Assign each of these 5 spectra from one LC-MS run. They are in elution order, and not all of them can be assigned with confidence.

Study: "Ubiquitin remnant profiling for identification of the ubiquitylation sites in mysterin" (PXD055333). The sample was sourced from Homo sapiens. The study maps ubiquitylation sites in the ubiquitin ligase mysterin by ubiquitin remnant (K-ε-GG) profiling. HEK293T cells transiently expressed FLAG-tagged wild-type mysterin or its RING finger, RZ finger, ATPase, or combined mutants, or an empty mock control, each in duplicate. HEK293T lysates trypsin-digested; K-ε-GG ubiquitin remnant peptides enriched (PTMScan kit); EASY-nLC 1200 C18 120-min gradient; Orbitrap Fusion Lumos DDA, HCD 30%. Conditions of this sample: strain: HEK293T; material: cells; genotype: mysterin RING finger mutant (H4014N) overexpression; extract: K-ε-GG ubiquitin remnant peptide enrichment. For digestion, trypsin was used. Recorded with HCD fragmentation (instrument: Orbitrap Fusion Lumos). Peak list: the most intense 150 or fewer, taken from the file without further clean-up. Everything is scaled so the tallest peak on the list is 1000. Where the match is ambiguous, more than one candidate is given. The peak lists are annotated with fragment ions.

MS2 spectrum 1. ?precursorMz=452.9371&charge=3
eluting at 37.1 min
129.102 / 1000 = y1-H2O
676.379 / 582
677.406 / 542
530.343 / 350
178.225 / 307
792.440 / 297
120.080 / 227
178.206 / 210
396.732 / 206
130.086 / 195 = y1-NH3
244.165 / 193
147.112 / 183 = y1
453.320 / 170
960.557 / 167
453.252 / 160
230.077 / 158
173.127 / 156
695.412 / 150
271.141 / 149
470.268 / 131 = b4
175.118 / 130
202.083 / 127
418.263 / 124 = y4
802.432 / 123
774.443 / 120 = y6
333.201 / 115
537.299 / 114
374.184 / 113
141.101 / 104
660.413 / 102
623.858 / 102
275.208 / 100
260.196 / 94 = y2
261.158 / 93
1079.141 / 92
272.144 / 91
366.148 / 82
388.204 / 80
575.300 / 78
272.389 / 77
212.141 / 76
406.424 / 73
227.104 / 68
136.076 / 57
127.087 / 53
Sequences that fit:
1. KINNLNK(+114.04)SALK (highly likely)
Neutral mass: 1355.789 Da

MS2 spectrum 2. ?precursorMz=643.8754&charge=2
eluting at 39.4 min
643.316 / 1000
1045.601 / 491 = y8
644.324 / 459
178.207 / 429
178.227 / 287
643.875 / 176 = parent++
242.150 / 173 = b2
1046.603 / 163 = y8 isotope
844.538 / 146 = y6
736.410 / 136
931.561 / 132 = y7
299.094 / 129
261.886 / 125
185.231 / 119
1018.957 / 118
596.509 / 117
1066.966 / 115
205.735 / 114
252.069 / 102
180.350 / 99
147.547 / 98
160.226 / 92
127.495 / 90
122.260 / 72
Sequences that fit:
1. LQNSTK(+114.04)ILQK (more likely than not)
2. LQNSTKILQK(+114.04) (less likely)
The doubt is over which residue is modified.
Neutral mass: 1285.736 Da

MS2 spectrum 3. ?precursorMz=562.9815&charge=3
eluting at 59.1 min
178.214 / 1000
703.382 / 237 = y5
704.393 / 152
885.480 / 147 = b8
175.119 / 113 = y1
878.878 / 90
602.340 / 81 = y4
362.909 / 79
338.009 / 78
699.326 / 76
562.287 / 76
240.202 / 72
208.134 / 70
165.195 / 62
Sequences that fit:
1. KIPNAFDVVTNAK(+114.04)R (highly likely)
Neutral mass: 1685.923 Da

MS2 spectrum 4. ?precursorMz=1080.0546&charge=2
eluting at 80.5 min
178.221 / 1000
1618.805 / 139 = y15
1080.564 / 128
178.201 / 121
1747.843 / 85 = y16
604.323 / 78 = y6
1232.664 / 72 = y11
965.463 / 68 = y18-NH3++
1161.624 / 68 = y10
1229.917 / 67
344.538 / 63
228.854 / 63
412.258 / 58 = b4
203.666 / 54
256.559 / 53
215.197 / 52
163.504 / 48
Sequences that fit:
1. IVQAEGEAEAAK(+114.04)MLGEALSK (highly likely)
Neutral mass: 2158.095 Da

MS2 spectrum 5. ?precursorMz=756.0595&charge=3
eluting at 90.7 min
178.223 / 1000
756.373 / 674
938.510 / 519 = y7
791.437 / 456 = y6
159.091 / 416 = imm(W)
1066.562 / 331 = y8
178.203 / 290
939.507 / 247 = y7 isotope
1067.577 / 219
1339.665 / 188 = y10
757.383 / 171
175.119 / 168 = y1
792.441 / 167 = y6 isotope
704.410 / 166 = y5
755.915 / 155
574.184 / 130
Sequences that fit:
1. WAQLSEVLSWQFSSVTK(+114.04)R (highly likely)
Neutral mass: 2265.157 Da